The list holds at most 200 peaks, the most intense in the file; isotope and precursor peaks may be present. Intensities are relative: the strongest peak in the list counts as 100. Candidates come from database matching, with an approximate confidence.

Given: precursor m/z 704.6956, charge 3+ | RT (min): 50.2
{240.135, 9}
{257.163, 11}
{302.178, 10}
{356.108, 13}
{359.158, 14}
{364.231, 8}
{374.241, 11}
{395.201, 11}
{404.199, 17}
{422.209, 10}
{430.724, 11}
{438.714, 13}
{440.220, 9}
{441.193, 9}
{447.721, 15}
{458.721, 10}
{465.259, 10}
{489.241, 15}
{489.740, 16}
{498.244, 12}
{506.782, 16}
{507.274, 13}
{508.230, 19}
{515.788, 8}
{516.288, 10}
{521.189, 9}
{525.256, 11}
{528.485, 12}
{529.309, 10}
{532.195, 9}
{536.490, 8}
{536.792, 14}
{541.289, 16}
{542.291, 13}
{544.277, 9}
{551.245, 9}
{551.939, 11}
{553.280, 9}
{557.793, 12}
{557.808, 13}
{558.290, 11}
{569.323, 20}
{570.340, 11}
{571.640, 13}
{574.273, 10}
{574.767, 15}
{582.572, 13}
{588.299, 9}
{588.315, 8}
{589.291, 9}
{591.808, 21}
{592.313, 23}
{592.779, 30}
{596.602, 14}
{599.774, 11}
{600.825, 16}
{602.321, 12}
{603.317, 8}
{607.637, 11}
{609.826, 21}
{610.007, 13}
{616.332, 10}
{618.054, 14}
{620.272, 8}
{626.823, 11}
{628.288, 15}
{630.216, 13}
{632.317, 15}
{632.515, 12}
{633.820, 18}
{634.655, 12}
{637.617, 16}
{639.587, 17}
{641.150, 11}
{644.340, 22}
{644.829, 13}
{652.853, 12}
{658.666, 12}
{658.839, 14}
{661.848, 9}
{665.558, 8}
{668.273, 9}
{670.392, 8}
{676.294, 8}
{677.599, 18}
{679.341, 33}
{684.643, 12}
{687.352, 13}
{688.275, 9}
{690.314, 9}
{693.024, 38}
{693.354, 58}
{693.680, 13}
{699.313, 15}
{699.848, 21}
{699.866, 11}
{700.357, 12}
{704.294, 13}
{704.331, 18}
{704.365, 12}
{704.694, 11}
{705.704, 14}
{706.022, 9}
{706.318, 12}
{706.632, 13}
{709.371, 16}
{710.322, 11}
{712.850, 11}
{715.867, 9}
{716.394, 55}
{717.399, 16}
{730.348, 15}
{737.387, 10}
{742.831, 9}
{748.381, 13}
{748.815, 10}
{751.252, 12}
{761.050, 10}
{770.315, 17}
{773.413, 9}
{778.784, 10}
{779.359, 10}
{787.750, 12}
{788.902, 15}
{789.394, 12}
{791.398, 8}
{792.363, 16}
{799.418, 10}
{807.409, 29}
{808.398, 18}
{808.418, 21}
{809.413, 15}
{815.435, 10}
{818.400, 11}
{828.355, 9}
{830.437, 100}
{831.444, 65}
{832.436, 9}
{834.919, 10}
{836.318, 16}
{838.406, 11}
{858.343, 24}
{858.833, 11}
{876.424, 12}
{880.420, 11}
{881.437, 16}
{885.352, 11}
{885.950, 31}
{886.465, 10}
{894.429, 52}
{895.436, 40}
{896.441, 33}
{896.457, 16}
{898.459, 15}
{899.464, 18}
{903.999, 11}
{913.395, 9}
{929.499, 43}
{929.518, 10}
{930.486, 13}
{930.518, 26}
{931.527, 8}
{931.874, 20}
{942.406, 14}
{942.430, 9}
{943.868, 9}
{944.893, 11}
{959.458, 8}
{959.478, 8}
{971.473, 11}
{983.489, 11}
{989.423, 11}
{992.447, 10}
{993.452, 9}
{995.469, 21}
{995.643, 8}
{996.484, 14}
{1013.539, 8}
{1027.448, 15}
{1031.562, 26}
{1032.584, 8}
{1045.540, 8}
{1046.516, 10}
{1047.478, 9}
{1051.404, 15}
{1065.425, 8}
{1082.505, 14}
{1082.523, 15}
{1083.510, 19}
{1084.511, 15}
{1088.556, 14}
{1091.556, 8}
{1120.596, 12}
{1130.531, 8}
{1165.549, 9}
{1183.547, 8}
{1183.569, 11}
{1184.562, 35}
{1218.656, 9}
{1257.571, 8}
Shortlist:
1. KPTEFIGGVTSTSQSW(+31.99)VQK, probability 90%
Modifications: dioxidation on W16 | Monoisotopic mass: 2111.0535 Da | Intensity explained: 32% | Backbone bonds with an ion: 13 of 18 | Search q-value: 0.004 | Source protein: Band 4.1-like protein 3 (EPB41L3, Q9Y2J2) | Precursor neutral mass: 2111.065 Da | Stretches of unproven order: K1-F5, V17-Q18
Peak identities: y3 (374.241), y6-H2O²⁺ (395.201), y6²⁺ (404.199), y7-H2O²⁺ (438.714), y7²⁺ (447.721), b9²⁺ (465.259), y8-H2O²⁺ (489.241), y8-H2O²⁺ M+1 (489.740), y8²⁺ (498.244), b10-H2O²⁺ (506.782), b10-NH3²⁺ (507.274), b10²⁺ (515.788), b10²⁺ M+1 (516.288), internal PTEFI (588.299), y4 (592.313), b12-H2O²⁺ (600.825), b5 (603.317), b12²⁺ (609.826), b13-H2O²⁺ (644.340), b13-NH3²⁺ (644.829), y5 (679.341), y13-NH3²⁺ (690.314), precursor³⁺ (704.694), b6 (716.394), b6 M+1 (717.399), b7 (773.413), y6-H2O (789.394), y6 (807.409), y6 M+1 (808.418), b8 (830.437), b8 M+1 (831.444), y7-H2O (876.424), y7 (894.429), y7 M+1 (895.436), y7 M+2 (896.441), b9 (929.499), b18²⁺ (983.489), y8 (995.469), b10-NH3 (1013.539), y9 (1082.505), y9 M+1 (1083.510), y9 M+2 (1084.511), y10-H2O (1165.549), y10 (1183.547), b12 (1218.656)

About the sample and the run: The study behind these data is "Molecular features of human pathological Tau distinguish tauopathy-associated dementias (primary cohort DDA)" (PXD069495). Taxonomy: Homo sapiens. Pathological Tau was isolated from post-mortem brains of people with different tauopathies (Alzheimer disease, familial AD, chronic traumatic encephalopathy, corticobasal degeneration, Pick's disease, progressive supranuclear palsy, dementia with Lewy bodies) and healthy controls to map disease-specific post-translational modifications. This subset holds data-dependent acquisition runs of sarkosyl-insoluble Tau fractions from Alzheimer disease and chronic traumatic encephalopathy cases. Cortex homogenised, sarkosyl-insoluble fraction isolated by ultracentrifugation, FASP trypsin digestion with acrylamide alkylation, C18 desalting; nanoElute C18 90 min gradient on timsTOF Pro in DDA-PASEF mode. Experimental condition: material: cerebral cortex; clinical group: chronic traumatic encephalopathy; extract: sarkosyl-insoluble fraction. Proteins were digested with trypsin. Acquisition was done on timsTOF Pro.